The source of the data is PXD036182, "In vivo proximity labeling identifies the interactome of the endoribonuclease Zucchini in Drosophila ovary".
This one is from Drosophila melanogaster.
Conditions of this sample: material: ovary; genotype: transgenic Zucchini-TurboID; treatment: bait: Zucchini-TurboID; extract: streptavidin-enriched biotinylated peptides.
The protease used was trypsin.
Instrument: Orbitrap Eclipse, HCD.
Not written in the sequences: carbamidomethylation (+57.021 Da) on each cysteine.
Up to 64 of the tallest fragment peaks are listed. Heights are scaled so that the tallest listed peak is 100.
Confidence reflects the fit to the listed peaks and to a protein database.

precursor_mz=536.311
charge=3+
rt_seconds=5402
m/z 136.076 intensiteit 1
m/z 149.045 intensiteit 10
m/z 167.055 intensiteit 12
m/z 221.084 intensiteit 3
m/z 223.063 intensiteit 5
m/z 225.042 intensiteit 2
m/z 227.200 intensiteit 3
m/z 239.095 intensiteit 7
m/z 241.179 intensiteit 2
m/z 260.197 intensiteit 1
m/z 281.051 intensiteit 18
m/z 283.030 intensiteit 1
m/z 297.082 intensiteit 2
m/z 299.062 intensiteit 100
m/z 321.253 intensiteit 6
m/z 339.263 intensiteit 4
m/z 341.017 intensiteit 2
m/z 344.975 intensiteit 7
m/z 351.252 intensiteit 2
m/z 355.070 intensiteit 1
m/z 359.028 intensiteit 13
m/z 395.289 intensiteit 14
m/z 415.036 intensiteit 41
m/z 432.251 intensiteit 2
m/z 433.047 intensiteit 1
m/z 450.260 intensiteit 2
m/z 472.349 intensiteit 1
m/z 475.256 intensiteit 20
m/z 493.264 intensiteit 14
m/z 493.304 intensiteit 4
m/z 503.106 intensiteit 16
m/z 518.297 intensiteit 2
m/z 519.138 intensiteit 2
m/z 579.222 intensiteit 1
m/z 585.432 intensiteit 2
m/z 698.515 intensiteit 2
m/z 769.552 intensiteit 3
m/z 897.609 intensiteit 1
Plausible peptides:
1. YSNMTLQALLVLLK, probability 0.90
Matched intensity: 4%
Bonds covered: 6 of 13
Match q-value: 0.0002
Protein match: Vesicle-fusing ATPase 1 (comt, P46461)
Protein's organism: Drosophila melanogaster
Precursor neutral mass: 1605.911 Da
Peak identities:
769.552 y7+
585.432 y5+
698.515 y6+
472.349 y4+
136.076 imm Y
260.197 y2+
579.222 b5-H2O+
897.609 y8+